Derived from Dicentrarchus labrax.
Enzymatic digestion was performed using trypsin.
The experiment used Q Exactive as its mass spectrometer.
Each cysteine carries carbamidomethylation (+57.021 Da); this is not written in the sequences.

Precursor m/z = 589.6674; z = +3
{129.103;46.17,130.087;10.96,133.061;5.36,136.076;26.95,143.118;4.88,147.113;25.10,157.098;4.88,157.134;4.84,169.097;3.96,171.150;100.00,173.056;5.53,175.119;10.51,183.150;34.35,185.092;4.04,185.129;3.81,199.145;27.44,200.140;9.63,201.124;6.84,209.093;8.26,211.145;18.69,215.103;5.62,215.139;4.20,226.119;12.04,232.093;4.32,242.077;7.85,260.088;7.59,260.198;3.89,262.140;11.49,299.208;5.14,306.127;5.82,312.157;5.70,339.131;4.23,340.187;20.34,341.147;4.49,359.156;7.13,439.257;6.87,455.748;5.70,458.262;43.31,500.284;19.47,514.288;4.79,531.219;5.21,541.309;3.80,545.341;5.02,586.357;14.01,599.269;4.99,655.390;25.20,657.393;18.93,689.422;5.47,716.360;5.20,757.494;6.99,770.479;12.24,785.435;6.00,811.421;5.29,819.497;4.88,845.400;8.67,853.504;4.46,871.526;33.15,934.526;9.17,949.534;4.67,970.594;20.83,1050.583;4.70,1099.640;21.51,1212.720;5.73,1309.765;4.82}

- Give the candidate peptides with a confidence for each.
  - VVDGSPIEVTLAKPVDK [0.99]

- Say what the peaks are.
  - y1-H2O, 129.103
- y1-NH3, 130.087
- y1, 147.113
- int SP-CO, 157.098
- int LA-CO, 157.134
- a2, 171.150
- int DG, 173.056
- int PI-CO, 183.150
- int SP, 185.092
- int LA, 185.129
- b2, 199.145
- int AK, 200.140
- int VT, 201.124
- int PI, 211.145
- int VD, 215.103
- int TL, 215.139
- int DGS-H2O, 242.077
- int DGS, 260.088
- y2, 262.140
- int PVD, 312.157
- int PIE, 340.187
- int VDGS, 359.156
- int PIEV, 439.257
- y4, 458.262
- y5, 586.357
- y12++, 655.390
- y6, 657.393
- y7, 770.479
- y8, 871.526
- y9, 970.594
- y10, 1099.640
- y11, 1212.720
- y12, 1309.765

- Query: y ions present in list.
  y1, y2, y4, y5, y6, y7, y8, y9, y10, y11 and y12.

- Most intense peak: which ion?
  The peak at m/z 171.150 is a2: the first 2 residues (VV), charge 1+, minus CO.